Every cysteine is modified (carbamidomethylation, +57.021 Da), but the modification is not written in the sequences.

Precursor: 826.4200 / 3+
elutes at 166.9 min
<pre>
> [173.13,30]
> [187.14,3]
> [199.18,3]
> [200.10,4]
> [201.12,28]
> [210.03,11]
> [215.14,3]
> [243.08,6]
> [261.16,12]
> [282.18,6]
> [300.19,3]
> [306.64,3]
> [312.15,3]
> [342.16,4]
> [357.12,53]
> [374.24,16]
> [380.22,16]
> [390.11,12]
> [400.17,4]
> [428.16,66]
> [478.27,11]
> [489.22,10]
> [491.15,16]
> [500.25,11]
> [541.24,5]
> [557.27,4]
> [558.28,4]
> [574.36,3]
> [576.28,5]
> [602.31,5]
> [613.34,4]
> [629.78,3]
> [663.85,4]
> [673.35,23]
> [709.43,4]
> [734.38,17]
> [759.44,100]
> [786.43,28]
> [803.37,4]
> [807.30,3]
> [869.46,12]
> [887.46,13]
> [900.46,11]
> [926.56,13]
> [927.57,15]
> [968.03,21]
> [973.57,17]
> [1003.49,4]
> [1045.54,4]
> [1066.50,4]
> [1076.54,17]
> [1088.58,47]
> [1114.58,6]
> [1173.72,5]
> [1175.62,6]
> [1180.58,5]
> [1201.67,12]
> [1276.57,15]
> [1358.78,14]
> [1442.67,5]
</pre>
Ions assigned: {"478.27": "y4", "759.44": "y7 +PAI", "380.22": "y7^2+", "973.57": "y9 +TI", "1088.58": "y10 +D", "1201.67": "y11 +I", "342.16": "b3 +GFH", "489.22": "b4 +F", "602.31": "b5 +L", "673.35": "b6 +A", "786.43": "b7 +L", "1276.57": "b11", "803.37": "b14^2+ +IDT", "869.46": "b8-H2O", "629.78": "b11-H2O^2+", "282.18": "int. IPA", "390.11": "int. CND", "491.15": "int. TCND", "500.25": "int. PAISM"}
Match: GFHFLALTCNDIDTIPAISMIK
Probability correct: 99%
Modifications: only the fixed ones
Monoisotopic mass: 2476.2494 Da
Matched intensity: 44%
Cleavages seen: 11 of 21
From protein: ELRR (Extracellular Leucine-Rich Repeat) ONly (lron-10, Q9XX25)
Protein positions: 59-80
Observed mass: 2476.238 Da

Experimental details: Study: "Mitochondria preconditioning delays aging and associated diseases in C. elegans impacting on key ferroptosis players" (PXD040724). The material is from Caenorhabditis elegans. Sample details: material: whole worms; extract: tryptic digest of worm lysate. Proteins were cut into peptides with trypsin. Spectra from Q Exactive.